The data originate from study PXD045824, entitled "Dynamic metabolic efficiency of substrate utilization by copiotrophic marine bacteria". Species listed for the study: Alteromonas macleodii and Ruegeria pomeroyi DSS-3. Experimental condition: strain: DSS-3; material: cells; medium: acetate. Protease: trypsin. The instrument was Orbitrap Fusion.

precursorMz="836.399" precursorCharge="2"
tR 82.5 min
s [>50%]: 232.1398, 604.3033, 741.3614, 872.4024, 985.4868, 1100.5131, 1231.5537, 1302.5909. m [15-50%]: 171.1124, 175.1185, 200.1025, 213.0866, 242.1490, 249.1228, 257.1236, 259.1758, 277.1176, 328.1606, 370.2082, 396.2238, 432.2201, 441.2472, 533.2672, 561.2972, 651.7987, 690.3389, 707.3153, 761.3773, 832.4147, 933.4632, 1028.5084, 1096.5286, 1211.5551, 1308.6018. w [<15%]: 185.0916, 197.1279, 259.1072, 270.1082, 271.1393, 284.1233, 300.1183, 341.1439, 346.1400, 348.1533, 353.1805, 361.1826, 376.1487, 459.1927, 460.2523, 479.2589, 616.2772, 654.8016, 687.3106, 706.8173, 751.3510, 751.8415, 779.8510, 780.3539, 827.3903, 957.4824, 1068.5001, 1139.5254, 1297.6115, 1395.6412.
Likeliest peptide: LGAQAMDLMHATAEGR, 0.99
Modified residues: none
Calculated mass: 1670.7869 Da
Matched intensity: 65%
Protein match: Phosphoribosylamine--glycine ligase (purD, Q5LTR8)
Protein positions: 299-314
Species: Ruegeria pomeroyi
Precursor neutral mass: 1670.783 Da
Residues whose order the peaks leave open: none
Fragment matches: 171.11 [b2]; 175.12 [y1]; 200.10 [internal-AQ]; 232.14 [y2]; 242.15 [b3]; 257.12 [internal-GAQ]; 271.14 [internal-AQA]; 328.16 [internal-GAQA]; 353.18 [b4-NH3]; 361.18 [y3]; 370.21 [b4]; 432.22 [y4]; 441.25 [b5]; 533.27 [y5]; 604.30 [y6]; 616.28 [y11++]; 651.80 [y12++]; 687.31 [b7]; 706.82 [y13-H2O++]; 707.32 [y13-NH3++]; 741.36 [y7]; 751.35 [y14++]; 779.85 [y15++]; 780.35 [y15++ isotope]; 827.39 [precursor-H2O++]; 872.40 [y8]; 985.49 [y9]; 1068.50 [b10]; 1100.51 [y10]; 1139.53 [b11]; 1231.55 [y11]; 1302.59 [y12]
Likely also present: EFSPDYTAAETGLDR [z=2] - 277.12 [b2]; 460.25 [y4]; 561.30 [y5]; 690.34 [y6]; 761.38 [y7]; 832.41 [y8]; 933.46 [y9]; 1096.53 [y10]; 1211.56 [y11]; 1308.60 [y12]; 1395.64 [y13]